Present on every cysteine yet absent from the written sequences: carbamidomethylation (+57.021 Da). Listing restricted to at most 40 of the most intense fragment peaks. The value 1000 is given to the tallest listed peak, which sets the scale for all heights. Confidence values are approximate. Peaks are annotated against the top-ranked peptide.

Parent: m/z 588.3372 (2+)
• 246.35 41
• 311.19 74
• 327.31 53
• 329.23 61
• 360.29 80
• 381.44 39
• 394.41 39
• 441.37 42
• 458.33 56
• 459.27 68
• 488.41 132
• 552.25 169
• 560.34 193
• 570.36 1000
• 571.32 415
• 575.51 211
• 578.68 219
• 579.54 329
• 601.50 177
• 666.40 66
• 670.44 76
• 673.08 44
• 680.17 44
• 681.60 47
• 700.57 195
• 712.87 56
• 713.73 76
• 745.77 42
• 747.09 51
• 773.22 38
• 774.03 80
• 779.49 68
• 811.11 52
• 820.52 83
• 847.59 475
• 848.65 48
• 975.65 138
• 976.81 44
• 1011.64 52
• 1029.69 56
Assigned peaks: 847.59 [y7], 579.54 [prec-18^2], 575.51 [b5], 700.57 [y6], 601.50 [y5], 975.65 [y8], 488.41 [y4], 670.44 [b6-18], 311.19 [b3-18], 459.27 [b4-17], 329.23 [b3], 458.33 [b4-18], 1011.64 [b9-18], 848.65 [y7 iso1], 976.81 [y8 iso1]
Best hit: (ac)-SAQFVLDLLK, 0.65
Measured neutral mass: 1174.660 Da

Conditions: Sample source (organism): Arabidopsis thaliana. Digestion was done with trypsin. MS/MS acquired on LTQ Orbitrap Velos. MS2 resolution: low (0.5 m/z tolerance).